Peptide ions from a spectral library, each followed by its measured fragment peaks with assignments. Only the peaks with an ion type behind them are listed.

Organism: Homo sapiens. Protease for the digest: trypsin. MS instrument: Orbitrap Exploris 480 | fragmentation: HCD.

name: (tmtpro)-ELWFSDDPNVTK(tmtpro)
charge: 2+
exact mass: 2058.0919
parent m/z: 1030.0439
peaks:
305.215, 39 [intact tag]
406.263, 24 [a1]
434.258, 100 [b1]
451.320, 69 [y1]
547.341, 85 [b2]
552.368, 33 [y2]
651.438, 30 [y3]
733.422, 43 [b3]
765.487, 20 [y4]
862.531, 78 [y5]
880.489, 27 [b4]
1082.554, 28 [b6]
1197.581, 31 [b7]
Assignment confidence: confident, 99%

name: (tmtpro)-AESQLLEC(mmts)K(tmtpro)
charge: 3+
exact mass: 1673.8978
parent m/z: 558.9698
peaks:
305.215, 48 [intact tag]
376.252, 28 [b1]
451.320, 100 [y1]
505.295, 33 [b2]
574.317, 16 [b3-H2O]
592.327, 21 [b3]
600.317, 29 [y2]
692.390, 15 [a4]
720.385, 74 [b4]
729.359, 21 [y3]
833.474, 17 [b5]
Assignment confidence: confident, 99%

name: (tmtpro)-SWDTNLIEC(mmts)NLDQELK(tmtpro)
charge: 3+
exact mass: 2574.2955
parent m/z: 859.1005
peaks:
215.140, 9 [internal IE-CO]
243.134, 10 [internal IE]
244.093, 13 [internal DQ]
258.109, 10 [internal QE]
264.048, 18 [internal C(mmts)N]
392.247, 17 [b1]
451.321, 63 [y1]
564.404, 44 [y2]
693.354, 36 [b3]
693.448, 16 [y3]
776.390, 10 [b4-H2O]
794.399, 24 [b4]
804.479, 9 [y4-NH3]
908.442, 100 [b5]
936.534, 13 [y5]
993.530, 10 [a6]
1021.527, 50 [b6]
1134.609, 16 [b7]
Assignment confidence: confident, 99%

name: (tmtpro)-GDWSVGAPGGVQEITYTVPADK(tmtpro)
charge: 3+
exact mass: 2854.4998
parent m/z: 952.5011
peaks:
136.076, 8 [imm. Y]
212.103, 16 [internal PGG]
215.139, 6 [internal IT]
258.109, 7 [internal QE]
305.214, 10 [intact tag]
311.171, 10 [internal PGGV]
362.236, 6 [b1]
439.231, 17 [internal PGGVQ]
451.320, 28 [y1]
477.264, 23 [b2]
566.346, 9 [y2]
568.271, 28 [internal PGGVQE]
637.385, 10 [y3]
663.344, 11 [b3]
732.364, 10 [b4-H2O]
734.437, 100 [y4]
750.374, 31 [b4]
831.436, 6 [b5-H2O]
849.443, 25 [b5]
906.463, 35 [b6]
949.507, 11 [a7]
977.501, 93 [b7]
1287.670, 6 [b11]
1288.666, 8 [b11 isotope]
1544.772, 5 [b13]
Assignment confidence: confident, 99%